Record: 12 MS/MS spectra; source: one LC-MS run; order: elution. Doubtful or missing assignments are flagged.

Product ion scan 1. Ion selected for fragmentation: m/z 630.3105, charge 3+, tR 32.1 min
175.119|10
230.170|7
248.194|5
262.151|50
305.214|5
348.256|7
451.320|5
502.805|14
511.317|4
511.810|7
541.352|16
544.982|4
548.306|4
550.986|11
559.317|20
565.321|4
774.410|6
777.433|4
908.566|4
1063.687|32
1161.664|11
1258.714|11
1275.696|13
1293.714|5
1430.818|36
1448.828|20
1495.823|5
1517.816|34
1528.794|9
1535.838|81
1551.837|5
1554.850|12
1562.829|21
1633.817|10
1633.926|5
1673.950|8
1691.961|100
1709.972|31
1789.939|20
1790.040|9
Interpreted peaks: 175.12: y1, 262.15: y2, 559.32: b4++, 305.21: tag ion
Best hit: (tmtpro)-GK(tmtpro)S(ph)RES(ph)VDSR (fairly confident)
Modified residues: a TMTpro tag on the N-terminus, a TMTpro tag on K2, phosphorylation on S3 and phosphorylation on S6
Protein match: Thyroid hormone receptor-associated protein 3 (Thrap3, Q569Z6)

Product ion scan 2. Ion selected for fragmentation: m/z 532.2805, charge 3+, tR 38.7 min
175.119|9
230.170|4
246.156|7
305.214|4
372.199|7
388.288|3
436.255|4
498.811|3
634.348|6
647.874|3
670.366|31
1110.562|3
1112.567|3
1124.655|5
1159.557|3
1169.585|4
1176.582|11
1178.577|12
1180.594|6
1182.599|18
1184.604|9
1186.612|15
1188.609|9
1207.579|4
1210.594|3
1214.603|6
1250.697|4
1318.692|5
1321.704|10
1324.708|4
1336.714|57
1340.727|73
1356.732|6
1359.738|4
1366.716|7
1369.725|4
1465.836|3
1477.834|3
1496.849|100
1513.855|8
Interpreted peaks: 175.12: y1, 246.16: y2, 436.26: b1, 498.81: b3++, 372.20: y4-H3PO4, 305.21: tag ion
Best hit: (tmtpro)-MK(tmtpro)QEGS(ph)AR (fairly confident)
Modified residues: a TMTpro tag on the N-terminus, a TMTpro tag on K2 and phosphorylation on S6
Protein match: 26S proteasome non-ATPase regulatory subunit 3 (Psmd3, P14685)

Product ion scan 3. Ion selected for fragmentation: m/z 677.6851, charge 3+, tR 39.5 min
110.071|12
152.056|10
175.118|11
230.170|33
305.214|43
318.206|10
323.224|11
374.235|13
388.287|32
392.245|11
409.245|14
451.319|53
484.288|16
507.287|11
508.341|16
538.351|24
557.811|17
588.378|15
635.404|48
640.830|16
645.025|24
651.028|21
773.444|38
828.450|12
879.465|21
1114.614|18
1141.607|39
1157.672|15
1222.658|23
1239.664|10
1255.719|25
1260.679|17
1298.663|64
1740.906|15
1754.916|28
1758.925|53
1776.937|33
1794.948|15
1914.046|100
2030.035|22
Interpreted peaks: 451.32: y1, 538.35: y2, 635.40: y3, 318.21: y3++, 507.29: b7++, 828.45: b5-NH3, 1298.66: b10-H3PO4, 645.03: p-H3PO4+++, 305.21: tag ion
Best hit: (tmtpro)-RPESAPAESS(ph)PSK(tmtpro) (leaning) or (tmtpro)-RPESAPAES(ph)SPSK(tmtpro) (doubtful)
The fragments leave the site open.

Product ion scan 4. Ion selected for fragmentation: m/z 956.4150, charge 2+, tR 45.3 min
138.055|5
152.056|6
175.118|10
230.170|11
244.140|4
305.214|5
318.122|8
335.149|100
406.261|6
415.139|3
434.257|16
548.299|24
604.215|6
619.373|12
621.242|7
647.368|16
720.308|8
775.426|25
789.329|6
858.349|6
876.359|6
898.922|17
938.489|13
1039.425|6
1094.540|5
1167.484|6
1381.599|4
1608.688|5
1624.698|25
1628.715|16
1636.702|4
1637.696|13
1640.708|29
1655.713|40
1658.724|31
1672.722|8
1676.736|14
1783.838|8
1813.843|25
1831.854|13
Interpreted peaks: 175.12: y1, 335.15: y2, 621.24: y5, 720.31: y6, 434.26: b1, 548.30: b2, 647.37: b3, 775.43: b4, 938.49: b5, 318.12: y2-NH3, 604.22: y5-NH3, 789.33: y7-H3PO4, 876.36: y8-H3PO4, 1039.43: y9-H3PO4, 1167.48: y10-H3PO4, 1094.54: b7-H3PO4, 406.26: a1, 619.37: a3, 305.21: tag ion
Best hit: (tmtpro)-ENVQYSS(ph)VNGDC(cam)R (leaning) or (tmtpro)-ENVQYS(ph)SVNGDC(cam)R (doubtful)
The fragments leave the site open.
Protein match: Tumor-associated glycoprotein E4 (Pvr, Q60977)

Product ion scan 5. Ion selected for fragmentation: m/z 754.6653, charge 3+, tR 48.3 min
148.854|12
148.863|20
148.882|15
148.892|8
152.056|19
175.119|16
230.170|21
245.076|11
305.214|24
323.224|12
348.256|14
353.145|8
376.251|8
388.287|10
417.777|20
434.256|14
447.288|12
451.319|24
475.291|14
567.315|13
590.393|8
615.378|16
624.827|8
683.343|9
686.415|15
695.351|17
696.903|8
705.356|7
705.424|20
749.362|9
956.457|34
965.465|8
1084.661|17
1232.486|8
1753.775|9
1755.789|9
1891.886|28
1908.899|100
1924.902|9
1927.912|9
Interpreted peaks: 175.12: y1, 417.78: y4++, 475.29: y5++, 434.26: b1, 749.36: b4, 590.39: y2-NH3, 567.32: y7-H3PO4++, 624.83: y8-H3PO4++, 305.21: tag ion
Best hit: (tmtpro)-EAEDS(ph)DS(ph)DDNIK(tmtpro)R (confident)
Modified residues: a TMTpro tag on the N-terminus, phosphorylation on S5, phosphorylation on S7 and a TMTpro tag on K12
Protein match: Protein IWS1 homolog (Iws1, Q8C1D8)

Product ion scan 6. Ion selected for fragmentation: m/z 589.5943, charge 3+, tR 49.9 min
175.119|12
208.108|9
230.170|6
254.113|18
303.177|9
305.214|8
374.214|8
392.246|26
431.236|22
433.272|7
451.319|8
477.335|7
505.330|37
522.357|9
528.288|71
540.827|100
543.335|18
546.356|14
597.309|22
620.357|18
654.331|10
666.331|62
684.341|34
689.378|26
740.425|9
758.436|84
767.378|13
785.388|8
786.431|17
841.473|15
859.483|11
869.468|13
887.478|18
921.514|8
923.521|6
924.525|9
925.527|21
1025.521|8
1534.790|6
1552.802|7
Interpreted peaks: 175.12: y1, 303.18: y3, 374.21: y4, 431.24: y5, 528.29: y6, 392.25: b1, 505.33: b2, 620.36: b3, 597.31: y7-H3PO4, 684.34: y8-H3PO4, 785.39: y9-H3PO4, 689.38: b4-H3PO4, 786.43: b5-H3PO4, 887.48: b6-H3PO4, 477.34: a2, 305.21: tag ion
Best hit: (tmtpro)-SLDS(ph)PTSS(ph)PGAGAR (fairly confident)
Modified residues: a TMTpro tag on the N-terminus, phosphorylation on S4 and phosphorylation on S8
Protein match: GEM-interacting protein (Gmip, Q6PGG2)

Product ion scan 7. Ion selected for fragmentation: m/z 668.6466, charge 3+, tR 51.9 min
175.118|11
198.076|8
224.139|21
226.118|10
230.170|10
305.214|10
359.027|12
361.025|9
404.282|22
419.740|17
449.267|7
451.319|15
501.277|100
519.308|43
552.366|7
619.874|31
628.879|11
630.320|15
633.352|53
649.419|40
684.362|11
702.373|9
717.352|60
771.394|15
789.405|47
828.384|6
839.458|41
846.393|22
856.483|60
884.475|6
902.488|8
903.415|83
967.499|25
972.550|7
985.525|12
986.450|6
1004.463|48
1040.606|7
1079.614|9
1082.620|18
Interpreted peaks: 175.12: y1, 501.28: y4, 630.32: y5, 717.35: y6, 846.39: y7, 903.42: y8, 1004.46: y9, 404.28: b1, 519.31: b2, 633.35: b3, 828.38: y7-H2O, 986.45: y9-H2O, 702.37: b4-H3PO4, 789.41: b5-H3PO4, 902.49: b6-H3PO4, 226.12: int(PQ), 305.21: tag ion
Best hit: (tmtpro)-VDNS(ph)SLTGESEPQTR (leaning) or (tmtpro)-VDNSS(ph)LTGESEPQTR (doubtful)
The fragments leave the site open.

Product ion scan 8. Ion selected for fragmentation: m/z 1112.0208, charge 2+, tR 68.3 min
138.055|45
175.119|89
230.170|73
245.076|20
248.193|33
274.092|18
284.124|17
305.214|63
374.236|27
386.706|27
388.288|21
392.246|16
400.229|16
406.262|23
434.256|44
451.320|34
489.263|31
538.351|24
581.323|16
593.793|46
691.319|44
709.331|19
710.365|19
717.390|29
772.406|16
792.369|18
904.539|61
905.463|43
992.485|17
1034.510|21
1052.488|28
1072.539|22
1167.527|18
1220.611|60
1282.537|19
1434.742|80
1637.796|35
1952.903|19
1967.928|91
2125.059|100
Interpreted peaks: 175.12: y1, 717.39: y7, 905.46: y9, 1034.51: y10, 1220.61: y12, 1434.74: y14, 489.26: b2-H3PO4, 691.32: b4-H3PO4, 792.37: b5-H3PO4, 992.49: b7-H3PO4, 305.21: tag ion
Best hit: (tmtpro)-S(ph)DSDTLSVETSPSSVATR (tentative) or (tmtpro)-SDS(ph)DTLSVETSPSSVATR (tentative) or (tmtpro)-SDSDT(ph)LSVETSPSSVATR (doubtful)
The fragments leave the site open.
Protein match: DNA (cytosine-5)-methyltransferase 1 (Dnmt1, P13864)

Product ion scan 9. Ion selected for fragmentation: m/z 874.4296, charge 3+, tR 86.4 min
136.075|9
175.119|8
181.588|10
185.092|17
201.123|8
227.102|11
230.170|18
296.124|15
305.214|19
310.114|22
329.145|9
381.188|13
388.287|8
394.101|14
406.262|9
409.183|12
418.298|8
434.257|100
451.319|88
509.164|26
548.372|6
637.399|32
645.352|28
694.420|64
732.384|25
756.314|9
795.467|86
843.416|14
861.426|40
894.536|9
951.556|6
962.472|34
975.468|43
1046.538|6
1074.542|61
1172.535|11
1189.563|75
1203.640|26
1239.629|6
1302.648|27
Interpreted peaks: 451.32: y1, 637.40: y2, 694.42: y3, 795.47: y4, 894.54: y5, 951.56: y6, 434.26: b1, 645.35: b3, 732.38: b4, 861.43: b5, 975.47: b6, 1074.54: b7, 1189.56: b8, 1302.65: b9, 843.42: b5-H2O, 1172.54: b8-NH3, 406.26: a1, 1046.54: a7, 201.12: int(IS), 329.15: int(NVD), 305.21: tag ion
Best hit: (tmtpro)-EPNSENVDISS(ph)GGGVTGWK(tmtpro) (tentative) or (tmtpro)-EPNSENVDIS(ph)SGGGVTGWK(tmtpro) (doubtful)
The fragments leave the site open.
Protein match: Ras-related protein Rab-10 (Rab10, P61027)

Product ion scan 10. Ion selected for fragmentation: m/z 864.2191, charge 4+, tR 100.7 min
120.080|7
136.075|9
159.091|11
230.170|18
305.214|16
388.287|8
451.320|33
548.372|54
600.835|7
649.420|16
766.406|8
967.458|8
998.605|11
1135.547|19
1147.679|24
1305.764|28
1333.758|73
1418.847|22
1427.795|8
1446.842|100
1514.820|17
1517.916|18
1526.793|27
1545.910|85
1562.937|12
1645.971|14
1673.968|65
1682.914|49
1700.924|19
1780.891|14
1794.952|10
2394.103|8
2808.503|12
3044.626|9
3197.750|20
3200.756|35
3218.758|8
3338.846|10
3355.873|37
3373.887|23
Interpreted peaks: 451.32: y1, 548.37: y2, 1780.89: y15, 1147.68: b7, 1333.76: b8, 1446.84: b9, 1545.91: b10, 1673.97: b11, 998.61: y7-H3PO4, 600.84: y9-H3PO4++, 1427.80: y12-H3PO4, 1514.82: y13-H3PO4, 1682.91: y15-H3PO4, 2808.50: b24-H3PO4, 1305.76: a8, 1418.85: a9, 1517.92: a10, 1645.97: a11, 136.08: imm. Y, 159.09: imm. W, 305.21: tag ion
Best hit: (tmtpro)-LIRPEYAWIVQPASGAVSDRPGAS(ph)PK(tmtpro) (fairly confident)
Modified residues: a TMTpro tag on the N-terminus, phosphorylation on S24 and a TMTpro tag on K26
Protein match: Nuclear pore complex protein Nup160 (Nup160, Q9Z0W3)

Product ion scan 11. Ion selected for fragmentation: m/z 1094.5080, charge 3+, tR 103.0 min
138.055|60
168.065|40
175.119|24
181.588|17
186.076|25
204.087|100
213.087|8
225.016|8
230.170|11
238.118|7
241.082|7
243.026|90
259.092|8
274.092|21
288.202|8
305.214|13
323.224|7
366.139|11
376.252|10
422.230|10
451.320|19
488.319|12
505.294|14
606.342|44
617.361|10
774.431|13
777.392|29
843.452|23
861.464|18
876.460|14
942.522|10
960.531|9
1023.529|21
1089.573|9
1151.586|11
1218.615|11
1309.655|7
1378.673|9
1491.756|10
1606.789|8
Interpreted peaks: 175.12: y1, 288.20: y2, 488.32: y4, 617.36: y5, 777.39: y6, 876.46: y7, 1023.53: y8, 1151.59: y9, 1309.66: y11, 376.25: b1, 505.29: b2, 606.34: b3, 774.43: b5, 861.46: b6, 960.53: b7, 1089.57: b8, 1218.62: b9, 1378.67: y12-H3PO4, 1491.76: y13-H3PO4, 1606.79: y14-H3PO4, 843.45: b6-H2O, 942.52: b7-H2O, 241.08: int(EE-H2O), 259.09: int(EE), 305.21: tag ion
Best hit: (tmtpro)-AETPASVEETEEDLS(ph)GTQFVC(cam)ETVIR (fairly confident)
Modified residues: a TMTpro tag on the N-terminus, phosphorylation on S15 and carbamidomethylation on C21
Protein match: Next to BRCA1 gene 1 protein (Nbr1, P97432)

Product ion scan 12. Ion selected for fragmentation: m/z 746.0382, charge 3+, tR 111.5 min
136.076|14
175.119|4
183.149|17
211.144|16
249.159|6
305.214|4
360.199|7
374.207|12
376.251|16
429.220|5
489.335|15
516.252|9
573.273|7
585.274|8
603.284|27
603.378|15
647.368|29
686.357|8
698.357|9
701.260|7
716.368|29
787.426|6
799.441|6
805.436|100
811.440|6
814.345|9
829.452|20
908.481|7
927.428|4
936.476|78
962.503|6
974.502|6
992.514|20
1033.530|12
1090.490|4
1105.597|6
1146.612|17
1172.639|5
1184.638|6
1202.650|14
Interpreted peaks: 175.12: y1, 360.20: y3, 701.26: y6, 814.35: y7, 927.43: y8, 1090.49: y9, 376.25: b1, 489.34: b2, 603.38: b3, 805.44: b5, 936.48: b6, 1033.53: b7, 1146.61: b8, 429.22: y4-H3PO4, 516.25: y5-H3PO4, 603.28: y6-H3PO4, 716.37: y7-H3PO4, 829.45: y8-H3PO4, 992.51: y9-H3PO4, 1105.60: y10-H3PO4, 1202.65: y11-H3PO4, 787.43: b5-H2O, 908.48: a6, 183.15: int(PL-CO), 211.14: int(PL), 374.21: int(PLY), 136.08: imm. Y, 305.21: tag ion
Best hit: (tmtpro)-ALNSDMPLYILSSS(ph)QGR (fairly confident) or (tmtpro)-ALNSDMPLYILSS(ph)SQGR (doubtful)
The fragments leave the site open.
Modified residues: a TMTpro tag on the N-terminus and phosphorylation on S14
Protein match: Nonsense-mediated mRNA decay factor SMG8 (Smg8, Q8VE18)

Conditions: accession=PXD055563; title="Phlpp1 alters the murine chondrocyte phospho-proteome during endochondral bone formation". Sample from Mus musculus. Experimental condition: material: chondrocytes; extract: phosphopeptide enriched (Fe-NTA); fraction: 04. The digestion used trypsin. Instrument of acquisition: Orbitrap Fusion Lumos.